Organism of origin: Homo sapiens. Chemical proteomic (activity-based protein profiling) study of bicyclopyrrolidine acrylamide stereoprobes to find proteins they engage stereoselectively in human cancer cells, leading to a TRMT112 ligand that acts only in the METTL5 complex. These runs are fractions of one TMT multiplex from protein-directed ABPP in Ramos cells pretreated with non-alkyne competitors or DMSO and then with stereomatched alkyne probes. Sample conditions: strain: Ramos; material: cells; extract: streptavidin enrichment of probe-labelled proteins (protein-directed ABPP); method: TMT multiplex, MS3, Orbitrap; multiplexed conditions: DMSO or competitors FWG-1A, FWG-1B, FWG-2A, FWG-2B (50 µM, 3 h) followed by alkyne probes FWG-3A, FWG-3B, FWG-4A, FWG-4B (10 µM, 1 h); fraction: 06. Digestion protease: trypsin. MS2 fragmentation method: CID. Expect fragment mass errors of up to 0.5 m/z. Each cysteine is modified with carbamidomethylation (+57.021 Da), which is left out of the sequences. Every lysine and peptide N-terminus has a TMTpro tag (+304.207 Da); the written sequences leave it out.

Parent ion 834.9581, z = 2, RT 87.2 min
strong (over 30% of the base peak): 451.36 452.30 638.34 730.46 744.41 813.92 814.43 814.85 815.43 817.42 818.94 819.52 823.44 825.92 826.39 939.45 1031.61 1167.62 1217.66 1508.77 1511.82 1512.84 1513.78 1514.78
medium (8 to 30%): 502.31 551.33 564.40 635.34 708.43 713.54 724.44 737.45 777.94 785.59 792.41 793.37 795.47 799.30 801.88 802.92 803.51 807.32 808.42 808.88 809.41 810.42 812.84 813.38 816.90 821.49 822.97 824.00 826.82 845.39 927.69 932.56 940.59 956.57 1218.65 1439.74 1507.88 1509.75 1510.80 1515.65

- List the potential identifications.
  {"FGEVSDVEIITR": 0.99}

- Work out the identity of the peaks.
  730.46 → y6
939.45 → b6
825.92 → precursor-H2O²⁺
1217.66 → y11
1167.62 → b8
1031.61 → y9
638.34 → b3
1218.65 → y11 M+1
737.45 → b4
932.56 → y8
502.31 → y4
845.39 → y7
940.59 → b6 M+1